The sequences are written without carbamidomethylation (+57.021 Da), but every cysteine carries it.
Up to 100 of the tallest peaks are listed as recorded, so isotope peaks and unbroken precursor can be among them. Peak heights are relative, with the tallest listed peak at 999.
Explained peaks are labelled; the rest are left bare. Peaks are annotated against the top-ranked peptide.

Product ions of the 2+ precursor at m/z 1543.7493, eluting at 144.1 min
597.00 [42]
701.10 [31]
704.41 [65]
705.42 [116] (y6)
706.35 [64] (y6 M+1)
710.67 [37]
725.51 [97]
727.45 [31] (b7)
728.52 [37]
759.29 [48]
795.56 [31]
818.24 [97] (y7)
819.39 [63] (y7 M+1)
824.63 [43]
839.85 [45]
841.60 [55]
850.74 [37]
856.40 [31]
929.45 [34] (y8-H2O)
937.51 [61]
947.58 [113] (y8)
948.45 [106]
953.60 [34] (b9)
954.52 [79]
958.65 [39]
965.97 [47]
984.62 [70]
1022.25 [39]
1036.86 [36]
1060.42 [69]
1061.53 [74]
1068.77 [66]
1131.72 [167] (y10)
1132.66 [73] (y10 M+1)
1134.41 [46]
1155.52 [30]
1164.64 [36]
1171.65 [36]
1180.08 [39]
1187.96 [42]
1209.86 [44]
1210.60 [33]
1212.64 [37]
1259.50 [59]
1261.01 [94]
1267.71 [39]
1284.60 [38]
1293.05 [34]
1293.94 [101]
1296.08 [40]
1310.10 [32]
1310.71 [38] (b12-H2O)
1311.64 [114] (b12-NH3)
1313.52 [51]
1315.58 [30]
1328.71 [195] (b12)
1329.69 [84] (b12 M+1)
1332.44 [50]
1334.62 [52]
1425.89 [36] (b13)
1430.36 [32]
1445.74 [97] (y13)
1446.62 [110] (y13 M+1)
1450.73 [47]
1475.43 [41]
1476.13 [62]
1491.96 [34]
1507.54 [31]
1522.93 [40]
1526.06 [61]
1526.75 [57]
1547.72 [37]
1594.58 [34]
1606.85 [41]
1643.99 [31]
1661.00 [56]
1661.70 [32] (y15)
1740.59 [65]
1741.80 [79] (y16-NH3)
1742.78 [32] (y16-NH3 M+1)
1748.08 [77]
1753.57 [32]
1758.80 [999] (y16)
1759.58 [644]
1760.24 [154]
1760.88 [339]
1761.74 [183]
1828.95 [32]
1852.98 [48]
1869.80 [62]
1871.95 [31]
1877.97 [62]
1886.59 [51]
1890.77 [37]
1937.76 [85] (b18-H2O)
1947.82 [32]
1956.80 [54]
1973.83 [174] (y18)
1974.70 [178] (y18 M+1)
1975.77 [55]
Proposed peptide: LGVDIDNLLCSQPDTGEQALEICDALAR 0.90
PTMs: only the fixed ones
Monoisotopic mass: 3085.4696 Da
Precursor mass error: +4.7 ppm
Share of listed intensity explained: 39%
Bond coverage: 10 of 27
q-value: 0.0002
Protein: Protein RecA (recA, P0A7G8)
Position in protein: 108-135
Stretches of unproven order: L1-N7, S11-Q12, D14-T15, G16-Q18, A19-L20, C23-R28

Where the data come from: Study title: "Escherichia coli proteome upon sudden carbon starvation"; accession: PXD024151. Origin (species): Escherichia coli. Recorded for this sample: material: cells. The protease here was trypsin. Instrument: LTQ Orbitrap Elite, CID. Fragment tolerance: 0.5 m/z.